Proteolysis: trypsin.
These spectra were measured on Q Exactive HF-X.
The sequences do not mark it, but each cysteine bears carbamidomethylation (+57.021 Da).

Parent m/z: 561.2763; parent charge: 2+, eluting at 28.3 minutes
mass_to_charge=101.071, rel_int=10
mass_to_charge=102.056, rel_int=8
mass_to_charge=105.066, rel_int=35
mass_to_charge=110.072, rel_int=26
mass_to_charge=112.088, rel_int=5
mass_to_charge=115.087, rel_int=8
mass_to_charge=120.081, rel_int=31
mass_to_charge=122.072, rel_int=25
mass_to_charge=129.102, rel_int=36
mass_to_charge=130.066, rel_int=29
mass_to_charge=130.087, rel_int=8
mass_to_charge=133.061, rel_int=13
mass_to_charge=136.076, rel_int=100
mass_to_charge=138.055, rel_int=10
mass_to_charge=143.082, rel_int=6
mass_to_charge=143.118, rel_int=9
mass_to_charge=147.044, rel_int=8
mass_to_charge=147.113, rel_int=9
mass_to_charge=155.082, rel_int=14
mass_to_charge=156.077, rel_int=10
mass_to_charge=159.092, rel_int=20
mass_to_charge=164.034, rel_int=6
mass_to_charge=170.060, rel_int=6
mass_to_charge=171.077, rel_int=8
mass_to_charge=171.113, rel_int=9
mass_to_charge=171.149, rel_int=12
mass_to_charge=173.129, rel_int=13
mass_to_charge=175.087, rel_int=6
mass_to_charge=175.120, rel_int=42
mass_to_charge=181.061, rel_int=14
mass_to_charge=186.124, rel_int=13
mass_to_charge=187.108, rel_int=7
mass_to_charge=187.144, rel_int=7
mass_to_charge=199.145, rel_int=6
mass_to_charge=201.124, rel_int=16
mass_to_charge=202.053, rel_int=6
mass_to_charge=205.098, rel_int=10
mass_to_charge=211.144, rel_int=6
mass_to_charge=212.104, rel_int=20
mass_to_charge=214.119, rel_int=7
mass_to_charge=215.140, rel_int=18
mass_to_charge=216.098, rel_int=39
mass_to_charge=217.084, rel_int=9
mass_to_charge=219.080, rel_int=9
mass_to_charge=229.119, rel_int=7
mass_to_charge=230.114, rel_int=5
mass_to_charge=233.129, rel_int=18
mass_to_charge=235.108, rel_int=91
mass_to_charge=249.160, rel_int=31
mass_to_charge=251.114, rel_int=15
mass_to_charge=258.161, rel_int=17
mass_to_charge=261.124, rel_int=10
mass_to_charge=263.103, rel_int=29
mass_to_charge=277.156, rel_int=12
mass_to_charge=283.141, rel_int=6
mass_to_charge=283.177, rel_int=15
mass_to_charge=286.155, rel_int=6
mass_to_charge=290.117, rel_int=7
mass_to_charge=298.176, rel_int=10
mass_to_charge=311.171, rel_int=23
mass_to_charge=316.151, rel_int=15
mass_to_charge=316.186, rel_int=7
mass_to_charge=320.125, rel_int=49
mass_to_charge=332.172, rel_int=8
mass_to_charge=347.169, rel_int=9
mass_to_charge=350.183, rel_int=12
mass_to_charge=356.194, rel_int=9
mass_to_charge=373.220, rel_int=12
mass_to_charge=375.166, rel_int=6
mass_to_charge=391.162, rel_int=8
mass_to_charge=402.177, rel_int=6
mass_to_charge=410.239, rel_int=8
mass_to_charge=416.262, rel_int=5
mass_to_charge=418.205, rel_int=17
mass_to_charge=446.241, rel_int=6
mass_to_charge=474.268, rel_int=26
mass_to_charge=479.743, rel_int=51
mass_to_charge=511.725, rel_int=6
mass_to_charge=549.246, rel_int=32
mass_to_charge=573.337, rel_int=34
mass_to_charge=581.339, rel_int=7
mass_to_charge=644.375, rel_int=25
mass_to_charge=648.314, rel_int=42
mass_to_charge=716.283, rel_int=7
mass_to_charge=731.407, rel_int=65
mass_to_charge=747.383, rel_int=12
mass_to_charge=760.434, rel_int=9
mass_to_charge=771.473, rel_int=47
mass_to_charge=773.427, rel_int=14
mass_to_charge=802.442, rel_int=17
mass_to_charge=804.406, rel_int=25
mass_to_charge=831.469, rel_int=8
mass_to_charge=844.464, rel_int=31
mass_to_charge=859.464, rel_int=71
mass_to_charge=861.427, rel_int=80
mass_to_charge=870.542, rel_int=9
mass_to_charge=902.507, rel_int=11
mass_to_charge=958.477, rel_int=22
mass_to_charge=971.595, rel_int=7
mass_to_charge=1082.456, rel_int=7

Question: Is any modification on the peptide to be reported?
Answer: No, there is none to report.

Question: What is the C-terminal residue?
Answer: That is arginine (R).

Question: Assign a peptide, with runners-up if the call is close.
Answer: YPGGVVMAGDR
Chance of being right: 0.99

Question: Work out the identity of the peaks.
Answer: {"136.076": "Y immonium", "861.427": "y9+", "479.743": "y10++", "175.120": "y1+", "648.314": "y6+", "549.246": "y5+", "804.406": "y8+", "311.171": "int PGGV", "958.477": "y10+", "212.104": "int PGG", "233.129": "a2+", "418.205": "y4+", "316.151": "y6-NH3++", "747.383": "y7+", "261.124": "b2+", "347.169": "y3+", "410.239": "int PGGVV", "214.119": "int GGV", "375.166": "b4+", "112.088": "R-NH3 immonium"}

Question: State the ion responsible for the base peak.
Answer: m/z 136.076 corresponds to Y immonium, i.e. the immonium ion of tyrosine.

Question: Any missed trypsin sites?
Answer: Count: 0.

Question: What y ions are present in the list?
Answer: y1, y3, y4, y5, y6, y7, y8, y9 and y10.

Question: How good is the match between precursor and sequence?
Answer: Against the calculated m/z of 561.2740, the error is +4.0 ppm.